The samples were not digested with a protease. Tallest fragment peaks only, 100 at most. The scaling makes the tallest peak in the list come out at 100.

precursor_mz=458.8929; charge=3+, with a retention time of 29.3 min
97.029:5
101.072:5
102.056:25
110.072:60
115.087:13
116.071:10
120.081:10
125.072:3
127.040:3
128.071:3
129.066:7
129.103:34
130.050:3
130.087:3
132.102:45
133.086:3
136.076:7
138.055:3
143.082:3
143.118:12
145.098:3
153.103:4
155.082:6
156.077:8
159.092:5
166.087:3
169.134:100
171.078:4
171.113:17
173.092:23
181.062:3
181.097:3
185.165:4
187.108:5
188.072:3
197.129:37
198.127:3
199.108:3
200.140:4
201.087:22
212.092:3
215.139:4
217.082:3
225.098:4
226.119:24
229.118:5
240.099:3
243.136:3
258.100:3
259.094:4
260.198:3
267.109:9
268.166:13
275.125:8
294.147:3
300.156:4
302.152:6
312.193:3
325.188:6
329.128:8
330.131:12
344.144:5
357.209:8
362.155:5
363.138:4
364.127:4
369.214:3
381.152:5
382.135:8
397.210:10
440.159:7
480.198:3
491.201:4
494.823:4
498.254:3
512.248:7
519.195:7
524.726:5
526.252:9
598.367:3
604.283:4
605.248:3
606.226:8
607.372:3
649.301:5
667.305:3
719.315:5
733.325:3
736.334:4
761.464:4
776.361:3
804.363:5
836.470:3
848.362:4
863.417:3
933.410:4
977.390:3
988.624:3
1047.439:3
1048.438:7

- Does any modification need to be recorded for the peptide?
  No modifications to list.

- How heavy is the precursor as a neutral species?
  1373.657 Da; that is (m/z − 1.00728) times 3.

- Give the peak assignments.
  y1 at 132.10, y4 at 512.25, y5 at 649.30, y6 at 736.33, b2 at 197.13, b3 at 268.17, b4 at 397.21, b5 at 526.25, y2-NH3 at 229.12, y6-NH3 at 719.32, a2 at 169.13, a4 at 369.21, a5 at 498.25, int(VAE) at 300.16, int(AEE) at 330.13, int(HEN) at 381.15, int(SHHE) at 491.20, imm. E at 102.06, imm. H at 110.07

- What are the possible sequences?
  PVAEELSHHENL - high, 99%

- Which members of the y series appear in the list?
  y1, y4, y5 and y6.